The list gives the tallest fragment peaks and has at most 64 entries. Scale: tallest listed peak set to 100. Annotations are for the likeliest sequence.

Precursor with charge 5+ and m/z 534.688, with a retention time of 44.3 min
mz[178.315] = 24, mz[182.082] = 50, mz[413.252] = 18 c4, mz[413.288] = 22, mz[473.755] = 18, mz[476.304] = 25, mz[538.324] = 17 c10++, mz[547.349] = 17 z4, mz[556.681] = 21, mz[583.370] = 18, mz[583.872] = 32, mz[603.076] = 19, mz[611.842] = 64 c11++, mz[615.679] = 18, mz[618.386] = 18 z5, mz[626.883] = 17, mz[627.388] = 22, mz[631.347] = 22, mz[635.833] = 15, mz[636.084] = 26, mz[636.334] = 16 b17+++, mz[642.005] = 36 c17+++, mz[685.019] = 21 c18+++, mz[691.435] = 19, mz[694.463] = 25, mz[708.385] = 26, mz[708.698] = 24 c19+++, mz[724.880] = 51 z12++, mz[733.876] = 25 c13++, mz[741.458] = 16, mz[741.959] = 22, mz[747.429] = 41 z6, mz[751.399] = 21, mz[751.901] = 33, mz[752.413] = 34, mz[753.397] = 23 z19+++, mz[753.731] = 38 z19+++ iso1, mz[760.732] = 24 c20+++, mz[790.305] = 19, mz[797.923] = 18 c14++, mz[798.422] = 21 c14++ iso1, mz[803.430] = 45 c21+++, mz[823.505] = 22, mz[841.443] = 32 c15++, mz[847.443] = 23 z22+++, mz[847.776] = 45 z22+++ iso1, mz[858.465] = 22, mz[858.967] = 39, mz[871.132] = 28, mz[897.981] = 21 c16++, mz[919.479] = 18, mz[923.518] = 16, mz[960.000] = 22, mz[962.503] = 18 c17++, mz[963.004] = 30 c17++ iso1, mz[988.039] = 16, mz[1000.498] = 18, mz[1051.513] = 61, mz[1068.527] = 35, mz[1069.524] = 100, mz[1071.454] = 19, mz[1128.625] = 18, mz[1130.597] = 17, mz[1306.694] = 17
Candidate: LQPGSPRKPPM[Oxidation]DEKSLEEARKIF
Confidence: high
Alternative assignments: n/a
Mods: oxidation on M11
Formula: C117H193N33O36S
Intensity explained: 40%
Bond coverage: 13 of 22
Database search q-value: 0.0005
From protein: Glutathione S-transferase A1 (GSTA1, P08263)
Protein positions: 198-220
Protein's organism: Homo sapiens
Residues whose order the peaks leave open: Q2-G4, S5-P10, D12-E13, I22-F23

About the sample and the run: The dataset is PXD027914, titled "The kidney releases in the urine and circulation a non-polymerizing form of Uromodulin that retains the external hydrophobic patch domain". The sample was taken from Homo sapiens. Sample details: method: Orbitrap Fusion Lumos, chymotrypsin digest, EThcD. Proteolysis: chymotrypsin. Fragmentation used: EThcD.